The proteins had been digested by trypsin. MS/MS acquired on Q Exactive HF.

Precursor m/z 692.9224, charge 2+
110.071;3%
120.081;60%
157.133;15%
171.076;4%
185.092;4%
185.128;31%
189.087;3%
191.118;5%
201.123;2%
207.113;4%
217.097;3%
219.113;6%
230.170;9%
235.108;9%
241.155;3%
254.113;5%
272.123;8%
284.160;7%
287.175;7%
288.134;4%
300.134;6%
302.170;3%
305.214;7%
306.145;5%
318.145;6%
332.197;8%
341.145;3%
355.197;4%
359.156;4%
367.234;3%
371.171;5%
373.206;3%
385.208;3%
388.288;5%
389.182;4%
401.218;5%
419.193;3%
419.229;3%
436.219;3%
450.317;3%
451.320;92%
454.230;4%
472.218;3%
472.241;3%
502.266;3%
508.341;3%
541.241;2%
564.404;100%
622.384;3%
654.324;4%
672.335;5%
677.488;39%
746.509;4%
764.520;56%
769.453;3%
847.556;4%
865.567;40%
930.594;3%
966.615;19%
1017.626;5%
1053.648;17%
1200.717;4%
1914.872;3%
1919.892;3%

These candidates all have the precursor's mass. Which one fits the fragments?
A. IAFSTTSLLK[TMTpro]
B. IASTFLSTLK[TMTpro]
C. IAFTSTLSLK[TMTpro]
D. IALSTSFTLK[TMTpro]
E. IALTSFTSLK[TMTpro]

Answer: A

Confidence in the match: confident, 99%
Fragment assignments: 451.320 -> y1+; 564.404 -> y2+; 677.488 -> y3+; 764.520 -> y4+; 865.567 -> y5+; 966.615 -> y6+; 1053.648 -> y7+; 1200.717 -> y8+; 185.128 -> b2+; 332.197 -> b3+; 419.229 -> b4+; 746.509 -> y4-H2O+; 847.556 -> y5-H2O+; 401.218 -> b4-H2O+; 502.266 -> b5-H2O+; 157.133 -> a2+; 171.076 -> int. ST-H2O; 189.087 -> int. ST; 191.118 -> int. AF-CO; 201.123 -> int. SL; 207.113 -> int. FS-CO; 217.097 -> int. FS-H2O; 219.113 -> int. AF; 235.108 -> int. FS; 284.160 -> int. TSL-H2O; 288.134 -> int. AFS-H2O; 302.170 -> int. TSL; 306.145 -> int. AFS; 120.081 -> immonium F; 305.214 -> cleaved tag